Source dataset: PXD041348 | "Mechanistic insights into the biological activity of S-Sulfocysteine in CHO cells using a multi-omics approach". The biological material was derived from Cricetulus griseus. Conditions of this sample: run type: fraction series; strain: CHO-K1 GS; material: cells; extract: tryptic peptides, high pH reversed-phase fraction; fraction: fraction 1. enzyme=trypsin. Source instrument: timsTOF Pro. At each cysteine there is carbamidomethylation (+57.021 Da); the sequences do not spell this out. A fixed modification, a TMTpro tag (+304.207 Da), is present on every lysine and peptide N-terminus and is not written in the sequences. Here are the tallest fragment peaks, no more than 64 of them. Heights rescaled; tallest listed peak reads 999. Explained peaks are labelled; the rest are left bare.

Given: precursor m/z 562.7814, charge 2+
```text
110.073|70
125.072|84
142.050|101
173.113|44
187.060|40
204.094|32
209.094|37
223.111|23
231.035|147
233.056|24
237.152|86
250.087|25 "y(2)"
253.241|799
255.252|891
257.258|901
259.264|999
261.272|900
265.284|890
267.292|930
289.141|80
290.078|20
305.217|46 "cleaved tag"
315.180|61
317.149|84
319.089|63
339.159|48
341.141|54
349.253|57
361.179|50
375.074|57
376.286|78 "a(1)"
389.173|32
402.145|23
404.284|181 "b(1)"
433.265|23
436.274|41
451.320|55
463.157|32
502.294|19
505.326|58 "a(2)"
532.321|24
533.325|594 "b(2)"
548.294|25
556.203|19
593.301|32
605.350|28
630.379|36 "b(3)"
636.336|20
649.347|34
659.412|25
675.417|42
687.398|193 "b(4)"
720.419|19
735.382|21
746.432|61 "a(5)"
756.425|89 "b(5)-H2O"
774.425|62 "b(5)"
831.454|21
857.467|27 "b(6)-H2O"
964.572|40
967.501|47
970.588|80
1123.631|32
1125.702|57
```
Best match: VEPGSTCA - fair
Precursor neutral mass: 1123.548 Da